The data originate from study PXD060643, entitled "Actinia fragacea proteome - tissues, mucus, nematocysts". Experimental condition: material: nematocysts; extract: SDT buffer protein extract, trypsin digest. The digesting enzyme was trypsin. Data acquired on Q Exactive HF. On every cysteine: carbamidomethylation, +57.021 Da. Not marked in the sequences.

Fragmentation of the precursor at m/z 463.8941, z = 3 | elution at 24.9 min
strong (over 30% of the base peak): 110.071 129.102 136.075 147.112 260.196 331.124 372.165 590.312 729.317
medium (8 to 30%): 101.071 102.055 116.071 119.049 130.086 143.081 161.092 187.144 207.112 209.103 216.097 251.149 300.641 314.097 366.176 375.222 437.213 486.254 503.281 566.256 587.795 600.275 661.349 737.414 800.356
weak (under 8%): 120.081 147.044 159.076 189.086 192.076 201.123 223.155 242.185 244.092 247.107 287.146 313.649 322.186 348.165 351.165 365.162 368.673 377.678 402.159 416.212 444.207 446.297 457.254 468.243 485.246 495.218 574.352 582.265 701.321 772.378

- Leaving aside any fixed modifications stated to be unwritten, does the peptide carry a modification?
  No, nothing to report.

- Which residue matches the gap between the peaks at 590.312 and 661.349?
  A gap of 71.037 fits alanine (A), residue mass 71.037.

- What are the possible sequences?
  YAHLDEASQDIK (high)

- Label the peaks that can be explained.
  101.07 is Imm-Q, 102.06 is Imm-E, 110.07 is Imm-H, 129.10 is y1-H2O, 130.09 is y1-NH3, 136.08 is Imm-Y, 147.11 is y1, 159.08 is internal AS, 207.11 is a2, 209.10 is internal AH, 216.10 is internal SQ, 223.16 is internal HL-CO, 242.19 is y2-H2O, 244.09 is internal QD, 251.15 is internal HL, 260.20 is y2, 287.15 is y5-NH3++, 300.64 is b5++, 322.19 is internal AHL, 331.12 is internal SQD, 365.16 is b6++, 366.18 is internal HLD, 372.17 is b3, 375.22 is y3, 402.16 is internal ASQD, 437.21 is internal AHLD, 444.21 is y8-H2O++, 457.25 is a4, 485.25 is b4, 486.25 is y4-NH3, 495.22 is internal HLDE, 503.28 is y4, 582.27 is b5-H2O, 590.31 is y5, 600.28 is b5, 661.35 is y6, 701.32 is a6, 729.32 is b6, 772.38 is y7-H2O, 800.36 is b7

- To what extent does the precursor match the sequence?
  We calculate m/z 463.8930, so the error is +2.3 ppm.